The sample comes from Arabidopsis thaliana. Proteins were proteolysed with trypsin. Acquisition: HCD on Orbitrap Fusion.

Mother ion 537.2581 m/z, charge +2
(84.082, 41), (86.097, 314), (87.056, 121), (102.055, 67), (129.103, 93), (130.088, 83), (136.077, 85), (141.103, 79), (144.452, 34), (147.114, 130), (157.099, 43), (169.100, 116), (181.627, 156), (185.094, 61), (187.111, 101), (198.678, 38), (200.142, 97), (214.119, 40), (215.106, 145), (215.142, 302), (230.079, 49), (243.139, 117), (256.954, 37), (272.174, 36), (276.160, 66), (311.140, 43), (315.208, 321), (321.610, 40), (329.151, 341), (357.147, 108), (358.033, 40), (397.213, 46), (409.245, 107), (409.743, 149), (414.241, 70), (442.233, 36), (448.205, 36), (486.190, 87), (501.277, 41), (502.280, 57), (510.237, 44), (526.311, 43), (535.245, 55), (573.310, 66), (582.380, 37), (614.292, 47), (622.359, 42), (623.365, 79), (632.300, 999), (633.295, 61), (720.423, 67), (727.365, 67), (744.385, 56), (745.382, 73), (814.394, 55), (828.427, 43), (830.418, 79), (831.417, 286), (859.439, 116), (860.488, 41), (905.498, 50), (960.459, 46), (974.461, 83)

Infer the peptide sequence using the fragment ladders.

Precursor neutral mass is 1072.502 Da (m/z 537.2581, charge state 2+).

Here is the y series, read from the C-terminus and starting from water plus a proton (19.018):
y1 147.114: +128.096 = K
y2 276.160: +129.046 = E
y4 448.205: +172.045 = a gap consistent with D + G
y5 535.245: +87.040 = S
y6 632.300: +97.055 = P
y7 745.382: +113.082 = L/I
y8 859.439: +114.057 = N
y9 974.461: +115.022 = D
Beyond the last y ion, up to the whole peptide (MH+): 99.05 = V

b ladder (N-terminus first), start = proton (1.007):
b2 215.106: +214.099 = a gap consistent with D + V
b3 329.151: +114.045 = N
b4 442.233: +113.082 = L/I

These singly charged ions give only part of the sequence: VDNLPS[gap 172.045]EK. Leu and Ile weigh the same, so both are written L.

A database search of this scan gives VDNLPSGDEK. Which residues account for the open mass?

Gap 172.045 -> GD (172.048)
The peptide's calculated mass is 1072.504 Da.

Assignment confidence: 99%
Assignments: 84.082: imm(K-NH3), 86.097: imm(L/I), 87.056: imm(N), 102.055: imm(E), 129.103: y1-H2O, 130.088: y1-NH3, 147.114: y1, 187.111: a2, 215.106: b2, 276.160: y2, 311.140: b3-H2O, 329.151: b3, 357.147: internal-PSGD, 414.241: a4, 442.233: b4, 448.205: y4, 486.190: internal-PSGDE, 535.245: y5, 614.292: y6-H2O, 632.300: y6, 727.365: y7-H2O, 745.382: y7, 859.439: y8, 974.461: y9